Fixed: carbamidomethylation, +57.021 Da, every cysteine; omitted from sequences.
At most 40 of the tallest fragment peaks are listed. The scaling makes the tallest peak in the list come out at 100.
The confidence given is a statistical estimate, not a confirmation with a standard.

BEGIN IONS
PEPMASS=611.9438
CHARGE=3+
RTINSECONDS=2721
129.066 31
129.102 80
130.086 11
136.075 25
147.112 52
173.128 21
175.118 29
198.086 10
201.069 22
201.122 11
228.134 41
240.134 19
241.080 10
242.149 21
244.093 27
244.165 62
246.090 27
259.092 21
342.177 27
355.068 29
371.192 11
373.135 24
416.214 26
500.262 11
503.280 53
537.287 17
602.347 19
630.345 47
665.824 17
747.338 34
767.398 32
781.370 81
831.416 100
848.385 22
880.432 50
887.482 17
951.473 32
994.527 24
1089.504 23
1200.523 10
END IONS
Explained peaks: 831.416 y8; 129.102 y1-H2O; 147.112 y1; 246.090 b2; 416.214 y8++; 373.135 int(NEE); 1089.504 y10; 665.824 y12++; 130.086 y1-NH3; 371.192 int(EIQ); 1200.523 y11-NH3
Putative peptide: MNEEIQEEPGKSEGEK (confidence 90%)
Modified residues: none
Calculated monoisotopic mass: 1832.8098 Da
Precursor error: -0.1 ppm
Cleavages seen: 5 of 15
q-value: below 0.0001

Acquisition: Organisms in this study: Macaca mulatta and Rattus norvegicus. Sample details: material: dorsolateral prefrontal cortex; time: 25.3 years of age; age group: aged; extract: heat-stable fraction, total lysate (unenriched). Proteolysis was carried out with trypsin. Run on Q Exactive.